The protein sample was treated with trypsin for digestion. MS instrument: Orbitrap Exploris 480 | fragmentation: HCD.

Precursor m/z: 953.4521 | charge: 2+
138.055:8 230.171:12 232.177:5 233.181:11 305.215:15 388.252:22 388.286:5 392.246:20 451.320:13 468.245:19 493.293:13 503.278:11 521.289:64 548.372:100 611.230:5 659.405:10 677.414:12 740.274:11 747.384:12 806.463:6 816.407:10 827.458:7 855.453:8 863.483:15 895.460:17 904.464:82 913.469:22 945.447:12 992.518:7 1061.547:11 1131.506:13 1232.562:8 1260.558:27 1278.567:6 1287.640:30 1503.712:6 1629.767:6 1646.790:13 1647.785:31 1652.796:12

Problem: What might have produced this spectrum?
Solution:
  (+304.21)-SEPES(+79.97)EGEEPK(+304.21) (99%)

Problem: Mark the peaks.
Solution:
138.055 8 n/a
230.171 12 n/a
232.177 5 n/a
233.181 11 n/a
305.215 15 cleaved tag
388.252 22 n/a
388.286 5 n/a
392.246 20 b_1
451.320 13 y_1
468.245 19 n/a
493.293 13 a_2
503.278 11 b_2-H2O
521.289 64 b_2
548.372 100 y_2
611.230 5 n/a
659.405 10 y_3-H2O
677.414 12 y_3
740.274 11 n/a
747.384 12 b_4
806.463 6 y_4
816.407 10 b_5-H3PO4
827.458 7 n/a
855.453 8 n/a
863.483 15 y_5
895.460 17 n/a
904.464 82 precursor-H3PO4^2+
913.469 22 n/a
945.447 12 b_6-H3PO4
992.518 7 y_6
1061.547 11 y_7-H3PO4
1131.506 13 b_8-H3PO4
1232.562 8 n/a
1260.558 27 b_9-H3PO4
1278.567 6 n/a
1287.640 30 y_9-H3PO4
1503.712 6 n/a
1629.767 6 n/a
1646.790 13 n/a
1647.785 31 n/a
1652.796 12 n/a

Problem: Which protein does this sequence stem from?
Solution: Lysine-specific demethylase 2B (KDM2B, Q8NHM5), residues 975 to 985.

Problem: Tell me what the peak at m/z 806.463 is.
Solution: m/z 806.463 = y_4; the last 4 residues (EEPK), charge 1+.

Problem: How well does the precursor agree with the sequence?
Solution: The mass error is -0.3 ppm, as the calculated m/z is 953.4524.